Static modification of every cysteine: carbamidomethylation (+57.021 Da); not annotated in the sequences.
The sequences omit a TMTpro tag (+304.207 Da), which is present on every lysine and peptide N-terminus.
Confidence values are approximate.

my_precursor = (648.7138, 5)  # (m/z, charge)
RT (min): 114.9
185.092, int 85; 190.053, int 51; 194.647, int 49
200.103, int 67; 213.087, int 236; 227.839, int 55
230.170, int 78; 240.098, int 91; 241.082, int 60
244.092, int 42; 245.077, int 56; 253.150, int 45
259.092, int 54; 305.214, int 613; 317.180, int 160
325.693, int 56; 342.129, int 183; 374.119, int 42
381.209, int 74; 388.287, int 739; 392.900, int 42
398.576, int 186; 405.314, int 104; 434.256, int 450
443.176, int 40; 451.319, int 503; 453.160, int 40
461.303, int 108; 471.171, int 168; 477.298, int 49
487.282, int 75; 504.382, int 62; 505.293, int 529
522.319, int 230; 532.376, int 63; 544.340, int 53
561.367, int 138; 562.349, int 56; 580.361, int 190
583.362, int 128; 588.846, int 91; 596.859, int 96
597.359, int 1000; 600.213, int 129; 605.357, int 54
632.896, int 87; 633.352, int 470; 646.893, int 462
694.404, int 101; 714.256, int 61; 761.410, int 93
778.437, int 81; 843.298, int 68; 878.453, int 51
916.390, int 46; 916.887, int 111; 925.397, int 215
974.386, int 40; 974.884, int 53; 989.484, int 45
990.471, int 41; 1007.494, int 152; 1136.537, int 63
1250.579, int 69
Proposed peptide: EAQQKVPDEEENEES[Phospho]DNEK (0.99)
Modified residues: phosphorylation on S15; Chemical formula: C113[13C]21H215N28[15N]6O55P; Monoisotopic mass: 3238.5336 Da; Precursor mass error: -0.3 ppm; Cleavages seen: 9 of 18; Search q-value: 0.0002; Precursor neutral mass: 3238.533 Da
Assigned peaks: {"internal PD-CO": 185.092, "internal AQ": 200.103, "internal PD": 213.087, "internal EE-H2O": 241.082, "internal EN": 244.092, "internal DE": 245.077, "internal EE": 259.092, "tag ion": 305.214, "internal PDE": 342.129, "internal DEE": 374.119, "b1": 434.256, "y1": 451.319, "internal PDEE": 471.171, "a2": 477.298, "b2-H2O": 487.282, "internal KV-CO": 504.382, "b2": 505.293, "internal KV": 532.376, "internal QK": 561.367, "y2-H2O": 562.349, "y2": 580.361, "b5-NH3 2+": 588.846, "b5 2+": 597.359, "internal PDEEE": 600.213, "a3": 605.357, "b3": 633.352, "b6 2+": 646.893, "y3": 694.404, "internal PDEEEN": 714.256, "b4": 761.410, "y5-H3PO4": 878.453, "y13-H3PO4 2+": 925.397, "y13 2+": 974.386, "y13 2+ iso1": 974.884, "y6-H3PO4": 1007.494, "y7-H3PO4": 1136.537, "y8-H3PO4": 1250.579}

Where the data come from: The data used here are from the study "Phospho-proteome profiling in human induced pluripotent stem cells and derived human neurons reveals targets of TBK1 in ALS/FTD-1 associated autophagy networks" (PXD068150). Sample: Homo sapiens. Conditions of this sample: method: TMTpro 18-plex, Orbitrap HCD MS2. The digestion used trypsin. MS/MS fragmentation: HCD.